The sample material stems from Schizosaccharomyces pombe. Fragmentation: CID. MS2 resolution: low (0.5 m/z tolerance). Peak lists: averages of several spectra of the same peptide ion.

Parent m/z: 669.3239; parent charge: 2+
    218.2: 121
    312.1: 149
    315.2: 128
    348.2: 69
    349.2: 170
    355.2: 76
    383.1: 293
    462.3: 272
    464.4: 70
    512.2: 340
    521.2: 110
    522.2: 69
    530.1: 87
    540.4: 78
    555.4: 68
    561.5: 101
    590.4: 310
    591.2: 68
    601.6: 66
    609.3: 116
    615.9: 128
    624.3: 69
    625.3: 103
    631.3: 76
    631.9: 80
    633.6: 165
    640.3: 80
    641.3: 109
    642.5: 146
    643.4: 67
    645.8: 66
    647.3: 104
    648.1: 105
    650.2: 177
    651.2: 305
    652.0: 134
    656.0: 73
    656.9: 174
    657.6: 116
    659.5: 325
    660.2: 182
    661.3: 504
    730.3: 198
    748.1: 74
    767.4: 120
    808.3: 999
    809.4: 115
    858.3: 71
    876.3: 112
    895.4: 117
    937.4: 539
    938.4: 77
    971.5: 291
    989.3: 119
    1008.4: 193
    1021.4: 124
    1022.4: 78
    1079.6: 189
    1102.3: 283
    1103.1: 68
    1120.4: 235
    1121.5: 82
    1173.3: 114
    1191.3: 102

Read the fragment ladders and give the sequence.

From precursor m/z 669.3239 and charge 2+, the neutral mass comes to 1336.633 Da.

Series: y; read from: C-terminus; start: water plus a proton (19.018):
y2 218.2: +199.2 = perhaps A + K/Q (order unknown)
y3 349.2: +131.0 = M
y4 462.3: +113.1 = L/I
y5 590.4: +128.1 = K/Q
y6 661.3: +70.9 = A
y7 808.3: +147.0 = F
y8 937.4: +129.1 = E
y9 1008.4: +71.0 = A
y10 1079.6: +71.2 = A
The gap from the last y ion to the whole peptide (MH+) is 258.0, which corresponds to a gap consistent with E + E

b ladder as read from the N-terminus, with a proton (1.007) as the base:
b(n) 530.1: +529.1 = a gap that this step does not resolve
b(n) 748.1: +218.0 = perhaps A + F, or A + M(+15.99), or C + D, or M + S (order unknown)
b(n) 876.3: +128.2 = K/Q
b(n) 989.3: +113.0 = L/I
b(n) 1120.4: +131.1 = M
b(n) 1191.3: +70.9 = A
The whole peptide (MH+ - H2O) lies 128.3 above the last b ion, matching K/Q

Combined: <gap 258.0>AAEFA(K/Q)LMA(K/Q). These steps give only the mass of each gap. I and L are not distinguished.

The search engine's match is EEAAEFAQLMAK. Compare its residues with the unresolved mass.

Gap 258.0 -> EE (258.085)
Its calculated mass is 1336.633 Da, and the precursor gives 1336.633.

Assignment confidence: secure, 99%
Assignments: y2 218.2, y3 349.2, y4 462.3, y5 590.4, y6 661.3, y7 808.3, y8 937.4, y9 1008.4, y10 1079.6, y10^2 540.4, b5 530.1, b7 748.1, b8 876.3, b9 989.3, b10 1120.4, b11 1191.3, b3-H2O 312.1, b4-H2O 383.1, b5-H2O 512.2, b7-H2O 730.3, b8-H2O 858.3, b9-H2O 971.5, b10-H2O 1102.3, parent-H2O^2 660.2, y7 iso1 809.4, y8 iso1 938.4, b10 iso1 1121.5